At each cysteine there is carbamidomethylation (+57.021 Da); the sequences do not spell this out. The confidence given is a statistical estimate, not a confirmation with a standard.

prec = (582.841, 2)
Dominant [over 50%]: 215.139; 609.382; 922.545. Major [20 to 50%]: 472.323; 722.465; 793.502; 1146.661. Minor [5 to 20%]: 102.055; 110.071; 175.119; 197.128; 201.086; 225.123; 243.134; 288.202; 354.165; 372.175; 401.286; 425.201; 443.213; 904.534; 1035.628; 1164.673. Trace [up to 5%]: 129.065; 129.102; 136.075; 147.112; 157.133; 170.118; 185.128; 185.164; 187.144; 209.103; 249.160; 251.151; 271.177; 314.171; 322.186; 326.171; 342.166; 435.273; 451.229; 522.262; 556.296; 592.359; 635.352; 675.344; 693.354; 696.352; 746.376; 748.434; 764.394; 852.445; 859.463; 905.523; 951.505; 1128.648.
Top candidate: EIEAIHAILR
Probability: 99%
Mods: none
Calculated monoisotopic mass: 1163.6663 Da
Intensity explained: 87%
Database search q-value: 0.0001
Measured neutral mass: 1163.667 Da
Peak assignments: 102.055 [a1], 110.071 [imm(H)], 157.133 [internal-AI-CO], 175.119 [y1], 185.128 [internal-AI], 201.086 [internal-EA], 209.103 [internal-HA], 215.139 [a2], 225.123 [b2-H2O], 243.134 [b2], 251.151 [internal-IH], 271.177 [y2-NH3], 288.202 [y2], 314.171 [internal-IEA], 322.186 [internal-AIH], 354.165 [b3-H2O], 372.175 [b3], 401.286 [y3], 425.201 [b4-H2O], 435.273 [internal-IHAI], 443.213 [b4], 451.229 [internal-EAIH], 472.323 [y4], 556.296 [b5], 592.359 [y5-NH3], 609.382 [y5], 675.344 [b6-H2O], 693.354 [b6], 722.465 [y6], 746.376 [b7-H2O], 764.394 [b7], 793.502 [y7], 859.463 [b8-H2O], 904.534 [y8-H2O], 905.523 [y8-NH3], 922.545 [y8], 1035.628 [y9], 1164.673 [p]

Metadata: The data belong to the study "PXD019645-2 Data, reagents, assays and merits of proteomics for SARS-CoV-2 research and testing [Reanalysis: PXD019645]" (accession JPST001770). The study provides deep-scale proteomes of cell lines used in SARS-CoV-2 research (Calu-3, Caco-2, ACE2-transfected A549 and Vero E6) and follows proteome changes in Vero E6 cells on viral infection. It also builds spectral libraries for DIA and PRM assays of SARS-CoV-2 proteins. The protease used was trypsin. Run on Orbitrap Fusion Lumos.